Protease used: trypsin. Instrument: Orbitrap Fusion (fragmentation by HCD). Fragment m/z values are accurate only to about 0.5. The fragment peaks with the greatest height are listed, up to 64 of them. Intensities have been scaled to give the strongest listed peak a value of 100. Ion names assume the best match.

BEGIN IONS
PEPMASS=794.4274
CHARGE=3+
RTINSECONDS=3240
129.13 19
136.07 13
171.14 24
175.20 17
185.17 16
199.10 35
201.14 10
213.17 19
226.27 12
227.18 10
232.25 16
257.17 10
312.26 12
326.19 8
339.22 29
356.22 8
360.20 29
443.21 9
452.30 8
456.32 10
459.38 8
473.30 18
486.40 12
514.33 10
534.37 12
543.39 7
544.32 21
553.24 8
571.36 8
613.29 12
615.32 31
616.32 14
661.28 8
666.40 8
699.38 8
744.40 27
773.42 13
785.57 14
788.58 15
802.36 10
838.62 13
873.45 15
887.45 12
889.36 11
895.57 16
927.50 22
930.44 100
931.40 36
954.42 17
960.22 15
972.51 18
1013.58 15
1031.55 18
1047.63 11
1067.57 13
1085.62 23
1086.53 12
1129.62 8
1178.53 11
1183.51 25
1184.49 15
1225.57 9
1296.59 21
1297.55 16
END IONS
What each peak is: 175.20: y1; 232.25: y2; 360.20: y3; 473.30: y4; 544.32: y5; 615.32: y6; 744.40: y7; 873.45: y8; 930.44: y9; 1183.51: y12; 1296.59: y13; 199.10: b2; 312.26: b3; 972.51: b9; 1085.62: b10; 543.39: b10++; 326.19: b6-H2O++; 1067.57: b10-H2O; 171.14: a2; 788.58: p-H2O+++; 616.32: y6 M+1; 931.40: y9 M+1; 1184.49: y12 M+1; 1297.55: y13 M+1
Top candidate: VVINKDTTTIID[Dehydrated]GVGEEAAIQGR (confidence 80%)
Measured neutral mass: 2380.260 Da